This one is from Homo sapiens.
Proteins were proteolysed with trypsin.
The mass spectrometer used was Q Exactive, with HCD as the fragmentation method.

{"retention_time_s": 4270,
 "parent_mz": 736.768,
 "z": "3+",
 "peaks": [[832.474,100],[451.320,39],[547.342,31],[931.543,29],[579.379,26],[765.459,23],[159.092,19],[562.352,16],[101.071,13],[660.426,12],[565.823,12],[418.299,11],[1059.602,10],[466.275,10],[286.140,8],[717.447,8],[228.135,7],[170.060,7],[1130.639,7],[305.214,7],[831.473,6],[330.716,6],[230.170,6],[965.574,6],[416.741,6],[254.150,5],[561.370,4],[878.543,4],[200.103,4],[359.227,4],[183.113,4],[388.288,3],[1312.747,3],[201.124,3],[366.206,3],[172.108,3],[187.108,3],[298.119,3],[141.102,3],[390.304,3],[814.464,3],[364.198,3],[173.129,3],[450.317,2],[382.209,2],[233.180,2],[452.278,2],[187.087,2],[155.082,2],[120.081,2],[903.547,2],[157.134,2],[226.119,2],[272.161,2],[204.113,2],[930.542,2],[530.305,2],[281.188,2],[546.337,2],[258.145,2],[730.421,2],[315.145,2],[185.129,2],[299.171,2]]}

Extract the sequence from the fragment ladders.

A precursor at m/z 736.768 with charge 3+ means a neutral mass of 2207.282 Da.

The y series is read from the C-terminus and starts from water plus a proton (19.018):
y1 451.320: +432.302 = K(+304.21)
y2 579.379: +128.059 = Q
y3 765.459: +186.080 = W
y4 878.543: +113.084 = L/I
y5 965.574: +87.031 = S
Between the last y ion and the whole peptide (MH+): 1242.72 = a gap, not read here

Start at 1.007 (a proton) and follow the b series from the N-terminus:
b1 418.299: +417.292 = L/I with the terminal +304.21
b2 547.342: +129.043 = E
b3 660.426: +113.084 = L/I
b4 717.447: +57.021 = G
b5 832.474: +115.027 = D
b6 931.543: +99.069 = V
b7 1059.602: +128.059 = Q
b8 1130.639: +71.037 = A

Joining the ladders at b 1130.639 and y 965.574: 113.08 = L/I

The sequence assigned to this spectrum is [TMTpro]-LELGDVQALSLWQK[TMTpro], and its computed mass is 2207.281 Da. Caveat: nothing in these steps tells L from I.

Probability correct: 0.99
Identified fragments: 101.071 [Q immonium]; 157.134 [internal AL-CO]; 159.092 [W immonium]; 172.108 [internal QA-CO]; 173.129 [internal LS-CO]; 183.113 [internal LS-H2O]; 185.129 [internal AL]; 200.103 [internal QA]; 201.124 [internal LS]; 228.135 [internal VQ]; 254.150 [internal ALS-H2O]; 272.161 [internal ALS]; 286.140 [internal LGD]; 299.171 [internal VQA]; 305.214 [intact tag]; 315.145 [internal WQ]; 390.304 [a1]; 418.299 [b1]; 451.320 [y1]; 547.342 [b2]; 561.370 [y2-H2O]; 562.352 [y2-NH3]; 579.379 [y2]; 660.426 [b3]; 717.447 [b4]; 765.459 [y3]; 814.464 [b5-H2O]; 832.474 [b5]; 878.543 [y4]; 903.547 [a6]; 931.543 [b6]; 965.574 [y5]; 1059.602 [b7]; 1130.639 [b8]; 1312.747 [b10-H2O]